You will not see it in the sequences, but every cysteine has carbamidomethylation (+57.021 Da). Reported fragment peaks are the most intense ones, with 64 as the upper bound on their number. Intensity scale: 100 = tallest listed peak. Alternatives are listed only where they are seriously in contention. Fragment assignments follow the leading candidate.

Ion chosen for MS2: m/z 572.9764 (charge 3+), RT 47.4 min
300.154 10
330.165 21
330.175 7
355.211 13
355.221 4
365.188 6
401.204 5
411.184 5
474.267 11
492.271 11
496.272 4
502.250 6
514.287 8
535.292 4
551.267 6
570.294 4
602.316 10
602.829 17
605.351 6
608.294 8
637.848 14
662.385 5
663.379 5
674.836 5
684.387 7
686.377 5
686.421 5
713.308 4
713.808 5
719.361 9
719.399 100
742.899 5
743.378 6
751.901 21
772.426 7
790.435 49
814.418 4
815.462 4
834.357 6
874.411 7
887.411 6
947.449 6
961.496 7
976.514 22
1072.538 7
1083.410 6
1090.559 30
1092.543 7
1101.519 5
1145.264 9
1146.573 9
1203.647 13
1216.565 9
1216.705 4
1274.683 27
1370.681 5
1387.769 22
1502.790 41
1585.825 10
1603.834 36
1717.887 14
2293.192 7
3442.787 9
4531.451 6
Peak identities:
355.211,y3 +HAK
492.271,y4 +H
605.351,y5 +L
662.385,y6 +G
719.399,y7 +G
790.435,y8 +A
976.514,y9 +W
1090.559,y10 +N
1203.647,y11 +I
1274.683,y12 +A
637.848,y12++
1387.769,y13 +I
1502.790,y14 +D
751.901,y14++
1603.834,y15 +T
330.165,b3 +LTD
514.287,b5 +IA
742.899,y14-H2O++
743.378,y14-NH3++
1585.825,y15-H2O
496.272,b5-H2O
401.204,internal TDIA
Proposed peptide: LTDIAINWAGGLHHAK - high, 99%
Elemental formula: C78H121N23O21
Monoisotopic mass: 1715.9107 Da
Mass error: -2.0 ppm
Explained intensity: 62%
Bonds covered: 13 of 15
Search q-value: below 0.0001
Observed mass: 1715.907 Da
Residues whose order the peaks leave open: H14-K16

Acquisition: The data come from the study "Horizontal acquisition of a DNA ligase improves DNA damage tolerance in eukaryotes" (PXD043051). Sampled organism(s): Adineta vaga. Recorded for this sample: material: whole animal soluble protein extract. The protease used was trypsin. Instrument: timsTOF Pro.